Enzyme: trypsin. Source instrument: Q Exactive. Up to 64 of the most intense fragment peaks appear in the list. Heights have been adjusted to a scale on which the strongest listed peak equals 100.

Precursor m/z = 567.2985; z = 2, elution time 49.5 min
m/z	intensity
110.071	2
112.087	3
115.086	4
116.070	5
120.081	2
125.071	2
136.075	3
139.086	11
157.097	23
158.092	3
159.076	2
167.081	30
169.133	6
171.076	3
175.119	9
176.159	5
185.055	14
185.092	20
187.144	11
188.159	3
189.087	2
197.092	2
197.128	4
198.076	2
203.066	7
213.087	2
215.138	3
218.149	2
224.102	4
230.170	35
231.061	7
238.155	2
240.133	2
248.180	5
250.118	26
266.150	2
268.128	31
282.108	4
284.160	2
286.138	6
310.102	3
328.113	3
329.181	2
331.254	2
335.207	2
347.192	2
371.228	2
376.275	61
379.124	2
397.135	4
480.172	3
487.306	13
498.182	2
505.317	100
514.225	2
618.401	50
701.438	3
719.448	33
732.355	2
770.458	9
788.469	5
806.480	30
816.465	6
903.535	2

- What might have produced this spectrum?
  1. DDPSTIEK(+229.16)	confident

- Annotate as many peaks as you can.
  - 157.097: int PS-CO
- 167.081: int PS-H2O
- 171.076: int ST-H2O
- 185.092: int PS
- 187.144: int TI-CO
- 189.087: int ST
- 197.128: int TI-H2O
- 203.066: a2
- 213.087: int DP
- 215.138: int TI
- 230.170: intact tag
- 231.061: b2
- 268.128: int PST-H2O
- 286.138: int PST
- 310.102: b3-H2O
- 328.113: b3
- 376.275: y1
- 397.135: b4-H2O
- 487.306: y2-H2O
- 498.182: b5-H2O
- 505.317: y2
- 618.401: y3
- 701.438: y4-H2O
- 719.448: y4
- 788.469: y5-H2O
- 806.480: y5
- 903.535: y6

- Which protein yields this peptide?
  Cell division control protein 42 homolog (CDC42, P60953), residues 121 to 128.

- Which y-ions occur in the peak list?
  y1, y2, y3, y4, y5 and y6.